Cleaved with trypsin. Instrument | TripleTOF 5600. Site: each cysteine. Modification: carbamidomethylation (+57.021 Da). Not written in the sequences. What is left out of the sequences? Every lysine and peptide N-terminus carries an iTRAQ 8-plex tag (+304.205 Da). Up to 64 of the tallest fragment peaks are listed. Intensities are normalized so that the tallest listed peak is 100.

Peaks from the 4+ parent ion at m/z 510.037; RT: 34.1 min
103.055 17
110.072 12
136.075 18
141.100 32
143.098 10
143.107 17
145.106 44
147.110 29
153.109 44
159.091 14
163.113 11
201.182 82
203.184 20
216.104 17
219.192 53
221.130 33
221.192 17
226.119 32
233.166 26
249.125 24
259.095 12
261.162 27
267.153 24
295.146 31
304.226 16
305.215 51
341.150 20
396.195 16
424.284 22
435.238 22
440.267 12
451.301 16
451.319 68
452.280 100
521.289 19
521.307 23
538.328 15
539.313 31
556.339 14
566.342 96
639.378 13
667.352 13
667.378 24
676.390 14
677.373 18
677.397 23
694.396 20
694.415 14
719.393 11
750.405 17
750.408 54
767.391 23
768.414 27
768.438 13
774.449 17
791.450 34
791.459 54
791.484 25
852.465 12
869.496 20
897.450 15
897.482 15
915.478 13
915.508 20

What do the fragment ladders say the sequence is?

The neutral mass of the precursor (m/z 510.037, 4+) is 2036.119 Da.

The y series is read from the C-terminus and starts from water plus a proton (19.018):
y1 451.319: +432.301 = K(+304.21)
y2 566.342: +115.023 = D
y3 694.396: +128.054 = Q
y4 791.459: +97.063 = P
Between the last y ion and the whole peptide (MH+): 1245.67 = a gap, left open

The b-ion series, read from the N-terminus, with a start of 1.007 (one proton):
b1 452.280: +451.273 = F with the terminal +304.21
b2 539.313: +87.033 = S
b3 667.378: +128.065 = Q
b4 768.414: +101.036 = T
b5 915.478: +147.064 = F

b 915.478 plus y 791.459 differs from the neutral mass plus two protons by 331.20 = a gap, left open

Putting the steps together: FSQTF(331.20 Da)PQDK. This is not a full sequence.

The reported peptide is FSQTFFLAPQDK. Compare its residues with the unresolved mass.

331.20: FLA, 331.190 by calculation
The whole peptide comes to 2036.119 Da, against 2036.119 measured.

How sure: 0.99
Peak labels: 424.284 a1, 451.319 y1, 452.280 b1, 521.307 b2-H2O, 539.313 b2, 566.342 y2, 639.378 a3, 667.378 b3, 676.390 y3-H2O, 677.373 y3-NH3, 694.396 y3, 750.408 b4-H2O, 768.414 b4, 791.459 y4, 897.482 b5-H2O, 915.478 b5